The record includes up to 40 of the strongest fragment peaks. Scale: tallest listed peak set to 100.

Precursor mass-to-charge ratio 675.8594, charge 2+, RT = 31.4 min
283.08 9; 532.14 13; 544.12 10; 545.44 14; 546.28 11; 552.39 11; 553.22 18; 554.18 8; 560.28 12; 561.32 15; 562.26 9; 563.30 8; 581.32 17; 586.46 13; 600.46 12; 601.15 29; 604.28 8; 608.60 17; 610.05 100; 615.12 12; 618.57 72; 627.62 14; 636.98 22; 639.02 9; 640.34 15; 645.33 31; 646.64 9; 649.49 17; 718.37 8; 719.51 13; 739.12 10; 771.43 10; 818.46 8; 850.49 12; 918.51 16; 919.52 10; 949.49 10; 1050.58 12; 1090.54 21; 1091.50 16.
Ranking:
- DGKTVNRYGVKN | 99%
Monoisotopic mass: 1349.7052 Da
Explained intensity: 41%
Cleavages seen: 8 of 11
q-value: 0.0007
Source protein: Probable glutamate--tRNA ligase, cytoplasmic (gus1, O13775)
Location: 705-716
Species: Schizosaccharomyces pombe
Precursor neutral mass: 1349.704 Da
Order not fixed by the main ion series: G2-K3, Y8-V10
Fragment ions:
- 610.05: b11++
- 618.57: y11++
- 1090.54: b10
- 1091.50: b10 M+1
- 1050.58: y9
- 850.49: y7
- 615.12: b6
- 949.49: y8
- 771.43: b7
- 283.08: b3-H2O
- 718.37: y6-H2O

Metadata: organism=Schizosaccharomyces pombe OY26. Recorded for this sample: strain: oy26; material: whole cell lysate; extract: in-gel digest with AspN. The proteins underwent Asp-N digestion. MS instrument: LTQ Orbitrap Elite | fragmentation: CID. The fragment scans are low resolution (about ±0.5 m/z).